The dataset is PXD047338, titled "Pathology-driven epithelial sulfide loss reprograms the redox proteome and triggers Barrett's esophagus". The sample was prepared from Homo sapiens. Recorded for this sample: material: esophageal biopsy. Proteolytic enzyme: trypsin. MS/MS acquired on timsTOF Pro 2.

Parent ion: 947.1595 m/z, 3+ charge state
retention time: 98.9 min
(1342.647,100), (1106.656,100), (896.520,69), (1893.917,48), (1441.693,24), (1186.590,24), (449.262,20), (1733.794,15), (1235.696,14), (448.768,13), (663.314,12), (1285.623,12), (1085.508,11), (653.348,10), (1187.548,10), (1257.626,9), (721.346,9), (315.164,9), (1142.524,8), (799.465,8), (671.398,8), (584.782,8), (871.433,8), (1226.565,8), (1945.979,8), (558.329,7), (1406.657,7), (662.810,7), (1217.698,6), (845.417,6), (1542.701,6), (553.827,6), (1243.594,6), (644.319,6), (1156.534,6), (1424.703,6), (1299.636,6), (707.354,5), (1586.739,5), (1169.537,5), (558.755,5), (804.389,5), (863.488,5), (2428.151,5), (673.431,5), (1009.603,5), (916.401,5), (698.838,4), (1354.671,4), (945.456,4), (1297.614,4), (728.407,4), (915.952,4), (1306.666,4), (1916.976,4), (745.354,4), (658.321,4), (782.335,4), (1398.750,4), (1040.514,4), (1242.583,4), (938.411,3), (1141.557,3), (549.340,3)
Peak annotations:
  558.329 y5
  671.398 y6
  799.465 y7
  896.520 y8
  448.768 y8²⁺
  1009.603 y9
  1106.656 y10
  553.827 y10²⁺
  1235.696 y11
  1398.750 y12
  1306.666 y23²⁺
  315.164 b4
  1085.508 b10
  1285.623 b12
  1342.647 b13
  1441.693 b14
  721.346 b14²⁺
  1733.794 b16
  915.952 b17²⁺
  1141.557 b21²⁺
  1217.698 y11-H2O
  1169.537 b11-NH3
  584.782 b11-H2O²⁺
  662.810 b13-H2O²⁺
  663.314 b13-NH3²⁺
  1424.703 b14-NH3
  1586.739 b15-H2O
  1257.626 a12
  549.340 int PLPQL
Peptide call: AGVSQQTHEFTVGVYEPLPQLSVQPK
Match confidence: high
Mods: none | Elemental formula: C128H199N33O40 | Monoisotopic mass: 2838.4552 Da | Precursor error: +0.5 ppm | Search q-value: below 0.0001 | Residues whose order the peaks leave open: A1-V3, Q5-F10, T11-V12, S22-K26